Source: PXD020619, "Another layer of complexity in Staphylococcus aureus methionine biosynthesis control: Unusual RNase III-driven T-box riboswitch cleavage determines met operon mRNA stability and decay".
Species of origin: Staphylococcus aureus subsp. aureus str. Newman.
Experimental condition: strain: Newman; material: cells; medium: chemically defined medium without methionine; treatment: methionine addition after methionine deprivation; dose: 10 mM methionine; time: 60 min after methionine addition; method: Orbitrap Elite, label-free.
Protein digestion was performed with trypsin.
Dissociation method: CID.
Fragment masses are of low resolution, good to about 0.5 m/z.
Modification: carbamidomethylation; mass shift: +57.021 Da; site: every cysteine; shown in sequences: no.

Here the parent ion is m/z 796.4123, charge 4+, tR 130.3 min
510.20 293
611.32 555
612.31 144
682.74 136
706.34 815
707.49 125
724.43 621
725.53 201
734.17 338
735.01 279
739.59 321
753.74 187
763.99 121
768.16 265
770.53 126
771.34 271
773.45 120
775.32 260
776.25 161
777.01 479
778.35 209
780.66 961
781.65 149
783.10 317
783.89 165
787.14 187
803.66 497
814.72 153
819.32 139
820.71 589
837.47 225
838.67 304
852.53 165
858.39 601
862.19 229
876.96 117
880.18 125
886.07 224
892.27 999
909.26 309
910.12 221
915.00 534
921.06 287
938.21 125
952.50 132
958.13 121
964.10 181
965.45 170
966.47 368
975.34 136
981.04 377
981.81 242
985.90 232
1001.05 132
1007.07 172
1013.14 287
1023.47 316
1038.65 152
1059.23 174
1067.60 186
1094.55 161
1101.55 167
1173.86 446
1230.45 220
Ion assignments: 510.20: y4, 611.32: y5 +T, 724.43: y6 +L, 837.47: y7 +L, 966.47: y8 +E, 1067.60: y9 +T, 803.66: b14^2+, 909.26: b16^2+ +PD, 1173.86: b21^2+, 783.10: b21^3+, 1230.45: b22^2+ +L, 820.71: b22^3+, 706.34: b19^3+ or y6-H2O, 858.39: b23^3+ or b8-H2O, 1023.47: b9 or b18^2+, 612.31: y5 13C, 725.53: y6 13C
Potential peptides:
- GPIHFNLPFRDPLTPDLNATELLTSEM[+15.9949]K 0.99
Formula: C143H224N36O44S
Theoretical neutral mass: 3181.6118 Da
Precursor error: +2.6 ppm
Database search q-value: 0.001
Species: Staphylococcus aureus
Observed mass: 3181.620 Da